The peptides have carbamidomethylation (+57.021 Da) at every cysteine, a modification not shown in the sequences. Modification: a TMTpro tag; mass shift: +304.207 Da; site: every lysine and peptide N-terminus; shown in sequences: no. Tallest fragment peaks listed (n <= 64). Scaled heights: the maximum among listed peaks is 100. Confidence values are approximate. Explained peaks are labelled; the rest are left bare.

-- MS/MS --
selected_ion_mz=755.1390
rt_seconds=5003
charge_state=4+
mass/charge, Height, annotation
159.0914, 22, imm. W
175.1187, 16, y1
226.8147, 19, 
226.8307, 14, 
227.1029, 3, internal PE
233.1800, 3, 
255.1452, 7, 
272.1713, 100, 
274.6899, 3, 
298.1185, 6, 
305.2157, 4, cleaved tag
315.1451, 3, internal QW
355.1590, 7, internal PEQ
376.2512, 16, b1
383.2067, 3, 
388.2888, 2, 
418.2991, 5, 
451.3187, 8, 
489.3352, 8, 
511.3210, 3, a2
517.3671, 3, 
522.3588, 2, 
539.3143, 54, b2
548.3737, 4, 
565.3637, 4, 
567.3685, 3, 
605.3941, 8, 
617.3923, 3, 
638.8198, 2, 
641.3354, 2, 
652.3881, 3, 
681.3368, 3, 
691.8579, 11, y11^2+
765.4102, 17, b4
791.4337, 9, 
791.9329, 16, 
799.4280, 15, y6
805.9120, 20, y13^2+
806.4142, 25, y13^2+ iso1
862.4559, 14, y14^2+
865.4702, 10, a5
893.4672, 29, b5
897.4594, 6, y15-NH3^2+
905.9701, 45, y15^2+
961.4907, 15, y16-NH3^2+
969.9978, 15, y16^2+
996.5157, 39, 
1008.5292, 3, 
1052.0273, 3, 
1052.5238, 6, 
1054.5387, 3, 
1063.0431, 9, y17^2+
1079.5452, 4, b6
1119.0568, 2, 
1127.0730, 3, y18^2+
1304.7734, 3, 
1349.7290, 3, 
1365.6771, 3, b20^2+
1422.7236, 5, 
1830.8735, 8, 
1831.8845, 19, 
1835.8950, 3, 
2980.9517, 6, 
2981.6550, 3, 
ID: AYPEQWQSIVEANNQRPPMWLR
Estimated confidence: very high, 99%
PTMs: only the fixed ones
Formula: C130[13C]7H206N36[15N]2O37S
Monoisotopic mass: 3016.5302 Da
Precursor mass error: -1.1 ppm
Intensity explained: 52%
Cleavages seen: 12 of 21
Observed mass: 3016.527 Da
Stretches of unproven order: P3-E4, V10-E11, A12-R16, P17-W20

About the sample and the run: The sample was digested using trypsin. Acquisition was done on Orbitrap Fusion Lumos.